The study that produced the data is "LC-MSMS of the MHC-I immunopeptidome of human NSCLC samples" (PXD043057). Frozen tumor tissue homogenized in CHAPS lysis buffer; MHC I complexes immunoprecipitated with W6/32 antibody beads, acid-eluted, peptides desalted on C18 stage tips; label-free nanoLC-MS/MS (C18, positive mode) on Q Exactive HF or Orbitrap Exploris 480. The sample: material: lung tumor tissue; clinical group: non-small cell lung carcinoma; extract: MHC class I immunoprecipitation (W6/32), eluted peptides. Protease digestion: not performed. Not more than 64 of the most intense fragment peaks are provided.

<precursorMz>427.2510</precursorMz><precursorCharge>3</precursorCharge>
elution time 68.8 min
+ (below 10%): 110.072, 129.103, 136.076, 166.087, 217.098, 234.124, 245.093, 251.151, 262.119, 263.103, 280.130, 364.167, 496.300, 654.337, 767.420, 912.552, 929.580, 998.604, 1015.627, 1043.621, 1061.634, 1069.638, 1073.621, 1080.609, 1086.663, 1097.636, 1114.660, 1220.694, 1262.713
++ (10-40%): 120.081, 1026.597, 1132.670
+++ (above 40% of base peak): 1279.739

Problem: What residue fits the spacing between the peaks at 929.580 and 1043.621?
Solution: A gap of 114.041 fits asparagine (N), residue mass 114.043.

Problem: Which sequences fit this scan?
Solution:
- RRSLLFRNAF - 99%

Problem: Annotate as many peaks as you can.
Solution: imm. F 120.081; y1 166.087; b4-NH3 496.300; y5 654.337; y6 767.420; b7-NH3 912.552; b7 929.580; a8 1015.627; b8-NH3 1026.597; b8 1043.621; a9 1086.663; b9-NH3 1097.636; b9 1114.660; parent 1279.739